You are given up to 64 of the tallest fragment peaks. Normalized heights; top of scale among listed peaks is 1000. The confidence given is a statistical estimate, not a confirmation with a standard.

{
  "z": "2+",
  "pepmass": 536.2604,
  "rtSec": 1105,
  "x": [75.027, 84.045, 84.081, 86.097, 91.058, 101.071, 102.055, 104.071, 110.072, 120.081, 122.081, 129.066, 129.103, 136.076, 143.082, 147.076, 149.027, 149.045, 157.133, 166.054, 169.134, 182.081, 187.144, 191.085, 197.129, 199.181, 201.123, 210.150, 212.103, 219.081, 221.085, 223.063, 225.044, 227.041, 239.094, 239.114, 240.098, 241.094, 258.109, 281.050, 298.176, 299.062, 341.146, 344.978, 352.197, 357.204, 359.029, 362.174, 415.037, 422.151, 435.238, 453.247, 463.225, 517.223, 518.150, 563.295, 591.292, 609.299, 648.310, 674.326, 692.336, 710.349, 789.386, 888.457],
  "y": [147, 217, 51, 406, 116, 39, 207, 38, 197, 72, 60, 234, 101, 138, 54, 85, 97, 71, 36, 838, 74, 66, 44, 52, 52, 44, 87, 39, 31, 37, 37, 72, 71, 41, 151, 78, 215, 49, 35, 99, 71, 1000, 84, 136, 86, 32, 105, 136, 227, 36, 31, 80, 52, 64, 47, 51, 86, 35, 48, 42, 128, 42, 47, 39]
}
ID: EQTLHTPVM(ox)
Probability: 98%
Modifications: oxidation on M9 | Molecular formula: C45H74N12O16S | Error: -0.4 ppm | Share of listed intensity explained: 43% | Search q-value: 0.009 | Protein match: Cohesin subunit SA-2 (STAG2, Q8N3U4) | Location: 1107-1115 | Taxon: Homo sapiens | Measured neutral mass: 1070.506 Da
Fragment matches: y1 166.054 | imm L/I 86.097 | imm E-H2O 84.045 | b2-H2O 240.098 | a1 102.055 | imm H 110.072 | y3 362.174 | b6-H2O 692.336 | y2-CH4SO 201.123 | internal TLH 352.197 | b5-H2O 591.292 | b3-H2O 341.146 | internal TLHT 453.247 | y3-CH4SO 298.176 | y4 463.225 | b7-H2O 789.386 | b6 710.349 | imm Q 101.071 | b8-H2O 888.457 | b2 258.109 | b5 609.299 | internal HTPV 435.238

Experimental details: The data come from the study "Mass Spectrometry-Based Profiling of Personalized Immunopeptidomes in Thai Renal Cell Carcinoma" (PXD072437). The sample material stems from Homo sapiens. Sample details: material: kidney tumour tissue; clinical group: renal cell carcinoma; extract: HLA class I immunopeptides (W6/32 immunoprecipitation); fraction: 1. No protease was used to prepare these peptides. Run on Q Exactive HF.